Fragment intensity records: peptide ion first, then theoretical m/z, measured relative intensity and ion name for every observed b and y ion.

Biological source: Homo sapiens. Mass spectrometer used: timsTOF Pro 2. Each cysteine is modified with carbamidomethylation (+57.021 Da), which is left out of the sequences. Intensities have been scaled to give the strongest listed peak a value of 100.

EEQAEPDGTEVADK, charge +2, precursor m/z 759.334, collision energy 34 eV
mz 259.092 abund 39 <b2>
mz 333.177 abund 14 <y3>
mz 387.151 abund 19 <b3>
mz 432.245 abund 27 <y4>
mz 458.188 abund 30 <b4>
mz 561.288 abund 27 <y5>
mz 587.231 abund 77 <b5>
mz 662.336 abund 32 <y6>
mz 719.357 abund 27 <y7>
mz 799.310 abund 4 <b7>
mz 834.384 abund 16 <y8>
mz 856.332 abund 21 <b8>
mz 931.437 abund 100 <y9>
mz 1060.479 abund 37 <y10>
mz 1086.422 abund 20 <b10>
mz 1131.516 abund 7 <y11>
mz 1185.491 abund 20 <b11>
mz 1256.528 abund 3 <b12>
mz 1259.575 abund 31 <y12>
mz 1388.618 abund 8 <y13>

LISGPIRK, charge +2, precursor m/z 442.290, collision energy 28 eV
mz 227.175 abund 5 <b2>
mz 303.214 abund 6 <y2>
mz 416.298 abund 4 <y3>
mz 468.282 abund 1 <b5>
mz 513.351 abund 13 <y4>
mz 570.372 abund 21 <y5>
mz 657.404 abund 100 <y6>
mz 737.467 abund 4 <b7>
mz 770.488 abund 20 <y7>

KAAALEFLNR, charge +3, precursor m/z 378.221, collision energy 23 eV
mz 289.162 abund 24 <y2>
mz 342.214 abund 46 <b4>
mz 396.224 abund 47 <y6^2>
mz 402.246 abund 84 <y3>
mz 455.298 abund 56 <b5>
mz 549.314 abund 100 <y4>
mz 584.340 abund 65 <b6>
mz 678.357 abund 42 <y5>
mz 731.409 abund 31 <b7>

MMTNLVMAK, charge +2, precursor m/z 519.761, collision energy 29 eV
mz 263.088 abund 58 <b2>
mz 349.190 abund 88 <y3>
mz 448.259 abund 100 <y4>
mz 478.179 abund 43 <b4>
mz 561.343 abund 44 <y5>
mz 591.263 abund 29 <b5>
mz 675.386 abund 51 <y6>
mz 690.331 abund 31 <b6>
mz 776.433 abund 89 <y7>
mz 907.474 abund 58 <y8>